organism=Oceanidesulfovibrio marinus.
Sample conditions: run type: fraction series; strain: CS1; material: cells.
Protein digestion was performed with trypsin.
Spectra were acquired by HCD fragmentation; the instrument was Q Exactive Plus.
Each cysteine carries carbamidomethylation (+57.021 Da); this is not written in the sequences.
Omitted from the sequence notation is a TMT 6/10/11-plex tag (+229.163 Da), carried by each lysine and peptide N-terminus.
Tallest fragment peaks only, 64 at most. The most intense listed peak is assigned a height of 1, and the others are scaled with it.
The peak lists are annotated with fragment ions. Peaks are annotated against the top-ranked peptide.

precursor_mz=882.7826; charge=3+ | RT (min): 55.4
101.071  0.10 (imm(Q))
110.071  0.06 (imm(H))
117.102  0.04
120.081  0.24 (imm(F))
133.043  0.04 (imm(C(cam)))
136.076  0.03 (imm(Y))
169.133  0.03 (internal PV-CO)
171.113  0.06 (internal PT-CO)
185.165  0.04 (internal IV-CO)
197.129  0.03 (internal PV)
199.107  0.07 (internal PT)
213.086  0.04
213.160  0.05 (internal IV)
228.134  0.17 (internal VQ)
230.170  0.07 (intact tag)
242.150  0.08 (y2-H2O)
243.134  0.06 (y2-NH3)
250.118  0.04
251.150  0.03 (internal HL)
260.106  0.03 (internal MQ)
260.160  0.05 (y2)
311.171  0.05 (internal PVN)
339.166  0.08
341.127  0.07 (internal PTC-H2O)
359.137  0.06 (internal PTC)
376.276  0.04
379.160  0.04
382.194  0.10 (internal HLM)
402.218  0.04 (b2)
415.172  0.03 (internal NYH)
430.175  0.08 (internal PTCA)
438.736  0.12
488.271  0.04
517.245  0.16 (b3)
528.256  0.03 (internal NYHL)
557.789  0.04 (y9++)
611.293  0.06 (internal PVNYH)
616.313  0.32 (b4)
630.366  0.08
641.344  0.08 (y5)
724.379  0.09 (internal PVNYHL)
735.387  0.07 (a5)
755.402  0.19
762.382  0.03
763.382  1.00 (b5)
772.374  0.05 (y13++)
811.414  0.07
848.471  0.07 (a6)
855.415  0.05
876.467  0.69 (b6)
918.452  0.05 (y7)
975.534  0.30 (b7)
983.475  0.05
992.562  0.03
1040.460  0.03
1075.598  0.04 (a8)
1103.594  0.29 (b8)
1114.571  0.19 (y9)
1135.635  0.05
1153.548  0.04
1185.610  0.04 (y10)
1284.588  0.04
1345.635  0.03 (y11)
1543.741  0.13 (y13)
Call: GDDVFIVQPTCAPVNYHLMQL
Reliability: 99%
PTMs: only the fixed ones
Formula: C116[13C]4H185N28[15N]O34S2
Calculated mass: 2645.3185 Da
Share of listed intensity explained: 83%
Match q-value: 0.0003
From protein: Ribose-phosphate pyrophosphokinase (prs, A0A6P1ZM53)
Residues: 51-71
Species: Oceanidesulfovibrio marinus
Neutral mass: 2645.326 Da